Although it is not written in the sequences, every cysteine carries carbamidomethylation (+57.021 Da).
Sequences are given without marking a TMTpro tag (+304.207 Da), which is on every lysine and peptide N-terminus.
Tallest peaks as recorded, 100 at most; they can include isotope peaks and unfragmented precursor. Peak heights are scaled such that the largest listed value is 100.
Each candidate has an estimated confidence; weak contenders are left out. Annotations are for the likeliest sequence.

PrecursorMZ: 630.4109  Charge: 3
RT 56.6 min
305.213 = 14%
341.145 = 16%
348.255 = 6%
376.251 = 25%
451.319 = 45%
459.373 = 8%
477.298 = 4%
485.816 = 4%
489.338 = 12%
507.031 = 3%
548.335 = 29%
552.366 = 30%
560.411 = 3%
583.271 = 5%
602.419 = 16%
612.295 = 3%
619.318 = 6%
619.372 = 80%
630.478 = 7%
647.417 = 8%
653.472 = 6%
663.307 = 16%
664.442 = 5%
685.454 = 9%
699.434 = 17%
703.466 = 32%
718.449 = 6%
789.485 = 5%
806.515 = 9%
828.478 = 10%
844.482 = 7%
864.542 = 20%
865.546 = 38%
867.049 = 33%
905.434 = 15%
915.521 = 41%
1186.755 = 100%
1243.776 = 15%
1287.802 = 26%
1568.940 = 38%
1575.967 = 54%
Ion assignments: {"451.319": "y1", "664.442": "y3", "806.515": "y5", "1186.755": "y9", "1287.802": "y10", "376.251": "b1", "489.338": "b2", "602.419": "b3", "703.466": "b4", "647.417": "y3-NH3", "718.449": "y4-NH3", "789.485": "y5-NH3", "685.454": "b4-H2O", "348.255": "a1", "305.213": "whole tag"}
Sequences that fit:
#1 ALLTPVAIAAGRK [99%]
PTMs: only the fixed ones; Chemical formula: C74[13C]14H155N19[15N]4O21; Calculated monoisotopic mass: 1888.2119 Da; Precursor mass error: -0.5 ppm; Backbone bonds with an ion: 7 of 12; Source protein: Glutathione reductase, mitochondrial (GSR, P00390); Position in protein: 380-392; Measured neutral mass: 1888.211 Da; Order not fixed by the main ion series: P5-I8, G11-R12

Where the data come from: The sample was obtained from Homo sapiens. The study asks how cancer-associated fibroblasts make EML4-ALK-driven non-small cell lung cancer cells resistant to ALK kinase inhibitors. Cell-type-specific labelling with amino acid precursors (CTAP) was combined with TMTpro 16-plex expression proteomics to compare cancer cells in monoculture and in coculture with fibroblasts, treated with vehicle (DMSO) or an ALK inhibitor, with 4 replicates each. All runs here are high-pH fractions of one multiplexed pool. Urea lysis, reduction/alkylation, Lys-C digestion, TMTpro 16-plex labelling, pooling, high-pH reversed-phase fractionation into 24 concatenated fractions; nanoLC C18 120-min gradient, Q Exactive HF-X, top-20 DDA. The sample: run type: fraction series; extract: whole proteome (no phospho-enrichment); tmt channels: vehicle (DMSO) or ALK inhibitor (AL1), monoculture or coculture with fibroblasts, 4 replicates each; fraction: 12.